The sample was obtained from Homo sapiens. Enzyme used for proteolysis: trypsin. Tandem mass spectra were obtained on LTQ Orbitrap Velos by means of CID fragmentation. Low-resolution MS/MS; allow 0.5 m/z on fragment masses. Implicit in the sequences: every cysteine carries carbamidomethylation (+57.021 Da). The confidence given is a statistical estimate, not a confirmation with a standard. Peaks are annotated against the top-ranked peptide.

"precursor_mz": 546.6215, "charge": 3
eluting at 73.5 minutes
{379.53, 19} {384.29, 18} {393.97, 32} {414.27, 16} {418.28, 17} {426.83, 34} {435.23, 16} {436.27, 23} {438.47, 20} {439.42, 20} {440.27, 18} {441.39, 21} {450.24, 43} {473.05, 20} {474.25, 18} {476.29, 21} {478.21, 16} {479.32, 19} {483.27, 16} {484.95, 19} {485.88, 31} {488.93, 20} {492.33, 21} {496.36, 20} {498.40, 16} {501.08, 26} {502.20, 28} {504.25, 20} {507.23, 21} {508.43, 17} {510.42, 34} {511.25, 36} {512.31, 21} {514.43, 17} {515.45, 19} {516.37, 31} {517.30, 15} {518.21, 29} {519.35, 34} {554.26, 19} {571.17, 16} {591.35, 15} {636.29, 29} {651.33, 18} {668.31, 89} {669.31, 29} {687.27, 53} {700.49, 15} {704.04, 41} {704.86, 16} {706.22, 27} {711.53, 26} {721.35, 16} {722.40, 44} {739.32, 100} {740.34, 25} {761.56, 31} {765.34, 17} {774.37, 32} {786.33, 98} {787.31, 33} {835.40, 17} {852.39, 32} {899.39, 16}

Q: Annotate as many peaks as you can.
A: {"384.29": "y3", "554.26": "y5", "668.31": "y6", "739.32": "y7", "852.39": "y8", "426.83": "y8++", "476.29": "y9++", "687.27": "b6", "786.33": "b7", "393.97": "b7++", "899.39": "b8", "450.24": "b8++", "485.88": "b9++", "571.17": "b11++", "669.31": "y6 M+1", "740.34": "y7 M+1", "787.31": "b7 M+1"}

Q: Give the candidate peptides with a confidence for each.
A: DGK[Label:13C(6)15N(2)]YSQVLANGLDNK[Label:13C(6)15N(2)], 0.99